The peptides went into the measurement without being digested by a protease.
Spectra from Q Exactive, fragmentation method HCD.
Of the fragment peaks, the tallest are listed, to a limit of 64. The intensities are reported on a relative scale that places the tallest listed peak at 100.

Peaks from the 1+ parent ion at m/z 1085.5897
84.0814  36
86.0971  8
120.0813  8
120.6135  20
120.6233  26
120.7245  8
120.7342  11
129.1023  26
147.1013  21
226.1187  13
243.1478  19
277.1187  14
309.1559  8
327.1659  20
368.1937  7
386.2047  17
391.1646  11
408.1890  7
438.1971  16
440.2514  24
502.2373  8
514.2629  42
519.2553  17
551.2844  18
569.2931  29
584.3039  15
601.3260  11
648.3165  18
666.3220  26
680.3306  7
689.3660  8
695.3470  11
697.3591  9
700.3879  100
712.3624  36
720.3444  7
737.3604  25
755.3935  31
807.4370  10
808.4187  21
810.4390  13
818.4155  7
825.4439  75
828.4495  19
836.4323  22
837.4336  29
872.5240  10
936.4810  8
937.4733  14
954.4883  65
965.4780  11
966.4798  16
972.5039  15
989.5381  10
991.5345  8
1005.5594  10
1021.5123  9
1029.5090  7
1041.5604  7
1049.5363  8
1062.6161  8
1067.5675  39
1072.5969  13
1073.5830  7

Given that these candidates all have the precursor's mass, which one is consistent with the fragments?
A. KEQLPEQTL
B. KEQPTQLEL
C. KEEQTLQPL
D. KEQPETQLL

KEQPTQLEL (B).

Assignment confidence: 90%
Peak assignments:
700.3879	y(6)
825.4439	b(7)
954.4883	b(8)
1067.5675	precursor-H2O
712.3624	b(6)
84.0814	K-NH3 immonium
569.2931	internal-PTQLE
440.2514	internal-PTQL
808.4187	b(7)-NH3
327.1659	internal-QPT
828.4495	y(7)
386.2047	b(3)
584.3039	b(5)
810.4390	y(7)-H2O
807.4370	b(7)-H2O
309.1559	internal-QPT-H2O
936.4810	b(8)-H2O
86.0971	L/I immonium